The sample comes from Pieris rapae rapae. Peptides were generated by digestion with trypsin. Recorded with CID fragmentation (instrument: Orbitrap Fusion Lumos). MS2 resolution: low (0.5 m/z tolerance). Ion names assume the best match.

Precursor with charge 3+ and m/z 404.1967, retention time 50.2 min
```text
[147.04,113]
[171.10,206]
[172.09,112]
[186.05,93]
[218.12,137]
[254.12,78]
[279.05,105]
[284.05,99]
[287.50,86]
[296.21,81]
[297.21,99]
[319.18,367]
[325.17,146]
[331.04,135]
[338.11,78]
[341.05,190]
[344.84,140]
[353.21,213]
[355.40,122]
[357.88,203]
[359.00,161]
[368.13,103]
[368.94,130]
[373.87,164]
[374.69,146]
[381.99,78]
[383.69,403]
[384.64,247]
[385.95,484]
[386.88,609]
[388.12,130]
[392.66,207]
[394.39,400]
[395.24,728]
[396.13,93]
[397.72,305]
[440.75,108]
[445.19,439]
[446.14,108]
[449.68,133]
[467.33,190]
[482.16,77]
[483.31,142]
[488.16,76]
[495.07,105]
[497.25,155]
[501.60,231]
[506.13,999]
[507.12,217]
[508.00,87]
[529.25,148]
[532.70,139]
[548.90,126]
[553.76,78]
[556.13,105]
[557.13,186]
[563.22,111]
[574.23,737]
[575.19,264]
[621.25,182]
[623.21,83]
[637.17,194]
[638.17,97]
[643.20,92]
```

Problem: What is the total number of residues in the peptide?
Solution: Number of residues: 10.

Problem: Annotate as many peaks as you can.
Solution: y1 +K (147.04), y2 +A (218.12), y4 +NI (445.19), y5 +E (574.23), y5²⁺ (287.50), y6²⁺ +M (353.21), b4 (506.13), b5 +M (637.17), b5²⁺ (319.18), b6²⁺ +E (383.69), b7²⁺ +N (440.75), b8²⁺ +I (497.25), b3-H2O (341.05), a3 or y3 (331.04), b9²⁺ or y9-H2O²⁺ (532.70), y4 13C (446.14), b4 13C (507.12), y5 13C (575.19), b5 13C (638.17)

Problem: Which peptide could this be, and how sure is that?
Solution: KDDFMENIAK
Match confidence: 99%